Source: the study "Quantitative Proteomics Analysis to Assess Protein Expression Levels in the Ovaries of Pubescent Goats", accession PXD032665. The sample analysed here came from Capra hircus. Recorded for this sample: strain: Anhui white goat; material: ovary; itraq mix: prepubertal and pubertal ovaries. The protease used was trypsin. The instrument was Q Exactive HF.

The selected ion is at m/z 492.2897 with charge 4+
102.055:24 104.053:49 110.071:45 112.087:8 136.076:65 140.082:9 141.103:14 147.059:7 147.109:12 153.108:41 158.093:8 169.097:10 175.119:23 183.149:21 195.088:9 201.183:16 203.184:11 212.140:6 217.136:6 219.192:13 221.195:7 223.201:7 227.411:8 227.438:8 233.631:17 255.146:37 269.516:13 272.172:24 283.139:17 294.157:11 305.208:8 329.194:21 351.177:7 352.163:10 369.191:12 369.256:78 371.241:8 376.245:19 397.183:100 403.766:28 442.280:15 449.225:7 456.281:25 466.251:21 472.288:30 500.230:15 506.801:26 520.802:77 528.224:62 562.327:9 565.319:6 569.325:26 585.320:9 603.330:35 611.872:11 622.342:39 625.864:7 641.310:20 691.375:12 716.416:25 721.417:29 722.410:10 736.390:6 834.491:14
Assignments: y1 +R 175.119, y2 +P 272.172, y3 +V 371.241, y4 +T 472.288, y5 +M 603.330, y6 +I 716.416, b1++ +(itraq8)-K(itraq8) 369.256, b2++ +C(pam) 456.281, b3++ +E 520.802, b4++ +P 569.325, b5++ +I 625.864, y1-NH3 158.093, y2-NH3 255.146, y5-H2O 585.320, immonium E 102.055, immonium M 104.053, immonium R-NH3 112.087
Best candidate: (itraq8)-K(itraq8)C(pam)EPIIMTVPR
Match confidence: probable
Other possibilities: n/a
Modified residues: an iTRAQ 8-plex tag on the N-terminus, an iTRAQ 8-plex tag on K1 and propionamide on C2 | Explained intensity: 36% | Backbone bonds with an ion: 10 of 10